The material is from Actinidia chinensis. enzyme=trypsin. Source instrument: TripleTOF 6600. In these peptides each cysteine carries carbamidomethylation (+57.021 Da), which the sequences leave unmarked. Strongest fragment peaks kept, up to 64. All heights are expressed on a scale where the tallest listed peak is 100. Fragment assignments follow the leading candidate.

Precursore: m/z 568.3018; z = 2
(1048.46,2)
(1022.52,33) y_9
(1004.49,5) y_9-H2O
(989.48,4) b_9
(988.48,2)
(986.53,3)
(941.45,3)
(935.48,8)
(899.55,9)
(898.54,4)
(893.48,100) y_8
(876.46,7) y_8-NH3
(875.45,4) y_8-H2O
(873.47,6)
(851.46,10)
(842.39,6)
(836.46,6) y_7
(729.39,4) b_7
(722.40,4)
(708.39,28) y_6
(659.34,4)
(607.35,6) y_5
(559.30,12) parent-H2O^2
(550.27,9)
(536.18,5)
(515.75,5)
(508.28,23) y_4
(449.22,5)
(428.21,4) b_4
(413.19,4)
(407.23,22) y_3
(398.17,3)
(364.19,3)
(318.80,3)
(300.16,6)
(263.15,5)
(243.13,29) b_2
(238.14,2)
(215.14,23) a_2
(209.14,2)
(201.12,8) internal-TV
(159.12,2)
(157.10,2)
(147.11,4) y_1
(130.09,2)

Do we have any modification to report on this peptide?
No.

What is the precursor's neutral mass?
The expression (m/z − 1.00728) × 2 evaluates to 1134.589 Da.

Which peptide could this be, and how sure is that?
IEGQTVTPYK
Chance of being right: 0.99

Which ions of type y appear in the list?
y1, y3, y4, y5, y6, y7, y8 and y9.